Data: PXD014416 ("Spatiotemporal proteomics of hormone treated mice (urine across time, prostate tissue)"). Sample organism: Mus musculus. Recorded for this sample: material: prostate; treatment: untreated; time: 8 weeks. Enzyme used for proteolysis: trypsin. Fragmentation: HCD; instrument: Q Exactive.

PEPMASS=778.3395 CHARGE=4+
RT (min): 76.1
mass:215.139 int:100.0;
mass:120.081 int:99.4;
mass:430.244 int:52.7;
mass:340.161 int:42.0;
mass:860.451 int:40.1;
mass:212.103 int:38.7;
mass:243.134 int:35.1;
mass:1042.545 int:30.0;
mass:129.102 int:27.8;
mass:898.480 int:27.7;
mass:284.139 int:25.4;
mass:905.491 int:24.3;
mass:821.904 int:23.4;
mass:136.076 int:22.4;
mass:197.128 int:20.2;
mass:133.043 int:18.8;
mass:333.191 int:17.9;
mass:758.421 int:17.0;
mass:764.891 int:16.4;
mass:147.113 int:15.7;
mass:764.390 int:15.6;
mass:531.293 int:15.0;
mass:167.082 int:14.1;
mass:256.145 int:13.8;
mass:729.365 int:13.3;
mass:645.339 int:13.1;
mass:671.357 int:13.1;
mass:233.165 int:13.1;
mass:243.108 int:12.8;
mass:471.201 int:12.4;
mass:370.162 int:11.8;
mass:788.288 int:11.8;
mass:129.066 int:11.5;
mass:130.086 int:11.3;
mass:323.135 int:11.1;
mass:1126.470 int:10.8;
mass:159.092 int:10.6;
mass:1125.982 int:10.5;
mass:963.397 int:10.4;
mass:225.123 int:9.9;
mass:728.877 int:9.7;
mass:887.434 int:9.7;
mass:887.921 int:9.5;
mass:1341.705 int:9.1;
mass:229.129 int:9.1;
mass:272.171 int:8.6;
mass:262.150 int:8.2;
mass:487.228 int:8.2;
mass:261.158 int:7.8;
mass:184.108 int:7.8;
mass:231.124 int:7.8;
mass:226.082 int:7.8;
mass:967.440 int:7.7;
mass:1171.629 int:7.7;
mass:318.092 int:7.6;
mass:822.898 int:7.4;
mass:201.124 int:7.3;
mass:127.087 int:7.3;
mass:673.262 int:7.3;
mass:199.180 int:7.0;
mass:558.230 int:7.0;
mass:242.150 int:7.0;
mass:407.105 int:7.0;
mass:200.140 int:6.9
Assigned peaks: 120.081 [imm F], 129.102 [y1-H2O], 130.086 [y1-NH3], 133.043 [imm C(cam)], 147.113 [y1], 159.092 [imm W], 184.108 [internal PN-CO], 212.103 [internal PN], 215.139 [a2], 225.123 [b2-H2O], 233.165 [internal IF-CO], 243.108 [internal NQ], 243.134 [b2], 256.145 [internal PW-CO], 261.158 [internal IF], 284.139 [internal PW], 318.092 [internal SDD], 333.191 [y2], 340.161 [internal PNQ], 407.105 [internal DC(+57.02)M], 430.244 [y3], 471.201 [internal PNQM], 487.228 [internal FPNQ], 531.293 [y4], 645.339 [y5], 671.357 [y11++], 673.262 [internal PNQMSD], 728.877 [y12++], 729.365 [b6], 758.421 [y6], 764.390 [y13++], 764.891 [y13++ M+1], 821.904 [y14++], 887.434 [y15++], 905.491 [y7], 967.440 [y16++], 1042.545 [y8], 1125.982 [y19++], 1341.705 [y11]
Sequence: EIFPNQMSDDC(+57.02)MDADGNKHFLNTPWK
Estimated confidence: 99%
Modified residues: carbamidomethylation on C11; Calculated mass: 3109.3368 Da; Bonds covered: 17 of 25; Protein match: Beta-microseminoprotein (Msmb, O08540); Protein positions: 28-53; Precursor neutral mass: 3109.329 Da; Order not shown by the fragments: E1-I2, F3-Q6, S8-D10, G16-K18